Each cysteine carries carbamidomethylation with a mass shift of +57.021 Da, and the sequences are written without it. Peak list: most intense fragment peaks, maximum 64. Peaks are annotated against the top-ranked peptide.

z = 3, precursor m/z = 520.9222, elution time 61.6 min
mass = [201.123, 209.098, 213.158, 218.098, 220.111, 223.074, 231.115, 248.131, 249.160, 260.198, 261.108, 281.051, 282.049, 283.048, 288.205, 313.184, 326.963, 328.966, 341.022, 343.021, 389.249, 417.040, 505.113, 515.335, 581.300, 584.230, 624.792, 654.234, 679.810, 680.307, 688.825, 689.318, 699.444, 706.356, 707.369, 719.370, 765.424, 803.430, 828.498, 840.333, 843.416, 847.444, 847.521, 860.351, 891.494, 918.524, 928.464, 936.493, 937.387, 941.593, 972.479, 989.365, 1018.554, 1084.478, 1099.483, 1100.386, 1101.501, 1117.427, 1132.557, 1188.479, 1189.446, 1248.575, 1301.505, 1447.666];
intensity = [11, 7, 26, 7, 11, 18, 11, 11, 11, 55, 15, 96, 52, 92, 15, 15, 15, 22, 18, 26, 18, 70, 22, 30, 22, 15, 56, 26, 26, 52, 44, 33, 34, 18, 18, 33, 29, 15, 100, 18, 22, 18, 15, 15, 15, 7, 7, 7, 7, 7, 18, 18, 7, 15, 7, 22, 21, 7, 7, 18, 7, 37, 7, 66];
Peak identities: 1447.67: y11, 624.79: y9++, 260.20: y2, 680.31: y10-NH3++, 688.83: y10++, 1248.58: y9, 679.81: y10-H2O++, 843.42: y6, 1101.50: y8, 706.36: y5, 972.48: y7, 313.18: b3, 584.23: internal EHWM, 1084.48: y8-NH3
Best candidate: LAQFEEHWMELK (confidence 99%)
Modifications: none
Formula: C72H105N17O20S
Precursor error: +0.3 ppm
Observed mass: 1559.745 Da
Order not fixed by the main ion series: W8-E10, L11-K12

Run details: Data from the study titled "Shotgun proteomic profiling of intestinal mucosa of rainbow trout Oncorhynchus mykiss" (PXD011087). Sample organism: Oncorhynchus mykiss. Protein cleavage by trypsin. Acquisition was done on TripleTOF 5600.